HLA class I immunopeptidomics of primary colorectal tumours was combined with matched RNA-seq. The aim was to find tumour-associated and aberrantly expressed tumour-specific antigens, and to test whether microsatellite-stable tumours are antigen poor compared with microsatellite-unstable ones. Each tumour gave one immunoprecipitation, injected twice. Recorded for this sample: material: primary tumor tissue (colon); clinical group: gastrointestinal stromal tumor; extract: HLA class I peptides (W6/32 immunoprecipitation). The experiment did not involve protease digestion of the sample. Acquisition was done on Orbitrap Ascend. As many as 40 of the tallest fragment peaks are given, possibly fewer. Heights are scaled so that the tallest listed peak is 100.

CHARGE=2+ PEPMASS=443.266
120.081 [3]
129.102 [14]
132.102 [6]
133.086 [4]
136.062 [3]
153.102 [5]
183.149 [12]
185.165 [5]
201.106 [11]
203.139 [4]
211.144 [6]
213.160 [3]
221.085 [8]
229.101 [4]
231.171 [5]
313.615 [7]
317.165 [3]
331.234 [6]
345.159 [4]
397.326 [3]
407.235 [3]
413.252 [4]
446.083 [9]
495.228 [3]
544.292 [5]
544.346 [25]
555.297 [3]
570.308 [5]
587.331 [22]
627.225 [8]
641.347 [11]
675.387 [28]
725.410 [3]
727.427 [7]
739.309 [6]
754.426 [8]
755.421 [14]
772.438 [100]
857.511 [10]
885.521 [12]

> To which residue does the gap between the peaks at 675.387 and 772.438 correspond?
With a residue mass of 97.053, proline (P) matches the gap of 97.051.

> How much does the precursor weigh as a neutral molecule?
From (m/z − 1.00728) × 2 we get 884.517 Da.

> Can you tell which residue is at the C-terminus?
Residue: leucine or isoleucine (L/I).

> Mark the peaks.
772.438  y8
675.387  y7
544.346  y6
885.521  p
183.149  a2
201.106  internal-PM-CO
754.426  b8
132.102  y1
331.234  y3
211.144  b2
570.308  internal-PMGGVK
203.139  y2
229.101  internal-PM
345.159  internal-MGGV
555.297  b6

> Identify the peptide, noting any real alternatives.
LPMGGVKAL
Match confidence: almost certain
Alternatives: none found